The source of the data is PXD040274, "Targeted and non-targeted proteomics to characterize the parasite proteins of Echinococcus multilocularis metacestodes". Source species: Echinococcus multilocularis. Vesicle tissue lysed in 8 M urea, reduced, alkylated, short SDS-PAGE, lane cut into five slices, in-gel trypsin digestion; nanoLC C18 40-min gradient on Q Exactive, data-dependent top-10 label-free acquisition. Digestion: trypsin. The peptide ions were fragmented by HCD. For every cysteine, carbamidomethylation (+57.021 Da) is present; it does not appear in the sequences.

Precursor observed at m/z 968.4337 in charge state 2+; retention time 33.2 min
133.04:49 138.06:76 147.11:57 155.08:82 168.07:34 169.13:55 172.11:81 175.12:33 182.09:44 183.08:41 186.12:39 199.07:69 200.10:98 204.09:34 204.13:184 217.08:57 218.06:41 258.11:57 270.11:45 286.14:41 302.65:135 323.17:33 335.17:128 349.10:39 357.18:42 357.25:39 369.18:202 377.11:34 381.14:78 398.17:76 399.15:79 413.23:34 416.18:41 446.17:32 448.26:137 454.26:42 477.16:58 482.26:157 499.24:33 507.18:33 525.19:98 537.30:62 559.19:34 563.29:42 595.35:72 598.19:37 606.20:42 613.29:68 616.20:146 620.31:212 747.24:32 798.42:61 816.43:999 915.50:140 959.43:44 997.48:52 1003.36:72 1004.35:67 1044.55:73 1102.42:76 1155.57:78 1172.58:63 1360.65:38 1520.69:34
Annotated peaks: y1 at 147.11; y2 at 204.13; y3 at 335.17; y4 at 448.26; y5 at 563.29; y6 at 620.31; y8 at 816.43; y9 at 915.50; y10 at 1044.55; y13 at 1360.65; y14 at 1520.69; b2 at 200.10; b4 at 416.18; y2-H2O at 186.12; y8-H2O at 798.42; y11-NH3 at 1155.57; b2-H2O at 182.09; b2-NH3 at 183.08; b3-NH3 at 270.11; b4-H2O at 398.17; b4-NH3 at 399.15; b5-NH3 at 559.19; b6-NH3 at 616.20; b7-NH3 at 747.24; b9-H2O at 1003.36; b9-NH3 at 1004.35; b10-H2O at 1102.42; a2 at 172.11; precursor-H2O++ at 959.43; internal SE-H2O at 199.07; internal SE at 217.08; internal CG at 218.06; internal QE at 258.11; internal GDL at 286.14; internal CGM at 349.10; internal QEV at 357.18; internal PVGD at 369.18; internal SEC at 377.11; internal GMQE at 446.17; internal CGMQ at 477.16; internal PVGDL at 482.26; C(cam) immonium at 133.04
Sequences that fit: {"QASECGMQEVPVGDLMGK": "99%"}
Modified residues: only the fixed ones | Formula: C78H130N22O29S3 | Matched intensity: 77% | Cleavages seen: 12 of 17 | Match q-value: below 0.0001 | Source protein: Spectrin alpha actinin (EmuJ_000151600, A0A087VZH0) | Position in protein: 968-985 | Stretches of unproven order: Q1-A2, S3-E4, G6-Q8, P11-V12